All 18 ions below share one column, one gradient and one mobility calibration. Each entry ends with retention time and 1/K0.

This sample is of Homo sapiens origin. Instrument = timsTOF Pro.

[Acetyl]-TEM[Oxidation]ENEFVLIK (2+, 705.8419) RT 54.1 min; 1/K0 = 1.018
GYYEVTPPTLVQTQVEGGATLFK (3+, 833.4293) RT 85.9 min; 1/K0 = 0.952
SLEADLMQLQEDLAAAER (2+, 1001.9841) RT 101.7 min; 1/K0 = 1.154
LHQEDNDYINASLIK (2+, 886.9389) RT 49.6 min; 1/K0 = 1.112
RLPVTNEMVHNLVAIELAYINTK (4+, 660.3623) RT 95.3 min; 1/K0 = 0.928
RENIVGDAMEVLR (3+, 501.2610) RT 63.6 min; 1/K0 = 0.821
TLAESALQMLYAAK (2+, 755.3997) RT 85.9 min; 1/K0 = 1.041
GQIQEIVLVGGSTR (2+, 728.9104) RT 57.5 min; 1/K0 = 0.976
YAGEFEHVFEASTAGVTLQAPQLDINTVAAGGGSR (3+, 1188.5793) RT 89.3 min; 1/K0 = 1.145
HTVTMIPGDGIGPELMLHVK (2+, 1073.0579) RT 71.6 min; 1/K0 = 1.247
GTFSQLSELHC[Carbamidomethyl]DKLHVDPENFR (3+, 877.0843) RT 59.9 min; 1/K0 = 1.022
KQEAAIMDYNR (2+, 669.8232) RT 27.9 min; 1/K0 = 0.939
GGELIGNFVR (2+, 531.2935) RT 55.3 min; 1/K0 = 0.882
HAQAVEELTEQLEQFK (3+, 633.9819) RT 71.4 min; 1/K0 = 0.940
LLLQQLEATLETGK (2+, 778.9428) RT 89.1 min; 1/K0 = 1.032
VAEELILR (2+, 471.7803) RT 47.5 min; 1/K0 = 0.824
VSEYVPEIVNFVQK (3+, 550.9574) RT 78.1 min; 1/K0 = 0.853
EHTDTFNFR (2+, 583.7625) RT 31.6 min; 1/K0 = 0.882